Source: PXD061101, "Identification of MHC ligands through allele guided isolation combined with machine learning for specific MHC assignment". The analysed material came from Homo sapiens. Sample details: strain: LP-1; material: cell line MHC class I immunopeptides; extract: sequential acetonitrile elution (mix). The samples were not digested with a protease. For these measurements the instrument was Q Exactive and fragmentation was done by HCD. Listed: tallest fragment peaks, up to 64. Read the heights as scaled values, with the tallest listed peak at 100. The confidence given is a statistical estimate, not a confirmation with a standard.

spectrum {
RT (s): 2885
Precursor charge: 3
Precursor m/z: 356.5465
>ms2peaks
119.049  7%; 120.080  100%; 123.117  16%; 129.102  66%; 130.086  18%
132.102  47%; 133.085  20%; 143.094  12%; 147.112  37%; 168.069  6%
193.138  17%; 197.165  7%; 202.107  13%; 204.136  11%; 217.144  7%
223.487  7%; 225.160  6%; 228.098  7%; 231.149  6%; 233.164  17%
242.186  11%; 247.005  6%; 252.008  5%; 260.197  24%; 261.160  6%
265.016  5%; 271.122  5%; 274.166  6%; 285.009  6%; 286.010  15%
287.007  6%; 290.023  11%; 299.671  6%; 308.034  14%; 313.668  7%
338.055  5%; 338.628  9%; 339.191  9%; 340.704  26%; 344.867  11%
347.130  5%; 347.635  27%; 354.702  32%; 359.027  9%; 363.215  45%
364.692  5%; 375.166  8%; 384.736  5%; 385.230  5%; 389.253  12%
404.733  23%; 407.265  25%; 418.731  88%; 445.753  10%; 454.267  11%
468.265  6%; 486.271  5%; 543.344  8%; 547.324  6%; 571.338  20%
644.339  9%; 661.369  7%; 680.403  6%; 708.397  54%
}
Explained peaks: y1 (147.112); y2 (260.197); y3 (407.265); y3^2 (204.136); b2 (242.186); b3 (389.253); b6 (661.369); y1-18 (129.102); y1-17 (130.086); y5-18 (547.324); y5-18^2 (274.166); b2-17 (225.160); b4-17 (486.271); b6-17 (644.339); Imm-F (120.080)
Hits:
  KLFNGTFLK | 99%
PTMs: none; Formula: C52H82N12O12; Calculated monoisotopic mass: 1066.6175 Da; Precursor mass error: +0.1 ppm; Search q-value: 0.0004; Source protein: Vacuolar fusion protein CCZ1 homolog (CCZ1, P86791); Observed mass: 1066.618 Da